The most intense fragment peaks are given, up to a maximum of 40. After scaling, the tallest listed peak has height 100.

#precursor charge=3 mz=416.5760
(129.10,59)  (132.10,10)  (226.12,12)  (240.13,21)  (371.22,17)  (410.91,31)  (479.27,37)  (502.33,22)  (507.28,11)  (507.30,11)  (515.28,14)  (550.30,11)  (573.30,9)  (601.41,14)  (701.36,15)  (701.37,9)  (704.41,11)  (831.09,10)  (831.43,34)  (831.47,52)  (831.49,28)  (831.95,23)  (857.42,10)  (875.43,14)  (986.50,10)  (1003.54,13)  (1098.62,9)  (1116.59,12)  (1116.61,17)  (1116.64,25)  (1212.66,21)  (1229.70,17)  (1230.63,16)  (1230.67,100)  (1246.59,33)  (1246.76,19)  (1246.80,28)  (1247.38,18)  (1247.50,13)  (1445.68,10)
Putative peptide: KDKATCVEKIL
How sure: very high
Mods: none | Chemical formula: C54H98N14O17S | Explained intensity: 22% | Taxon: Bos taurus | Order not fixed by the main ion series: K1-T5
Marked peaks: 132.10 y1; 226.12 b2-H2O; 410.91 p-NH3 3+; 502.33 y4; 550.30 b10-NH3 2+; 601.41 y5; 704.41 y6; 857.42 b8-H2O; 875.43 b8; 986.50 b9-NH3; 1003.54 b9; 1098.62 b10-H2O; 1116.61 b10

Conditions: The analysed material came from Homo sapiens. The workflow contained no protease digestion step. Measured on TripleTOF 5600.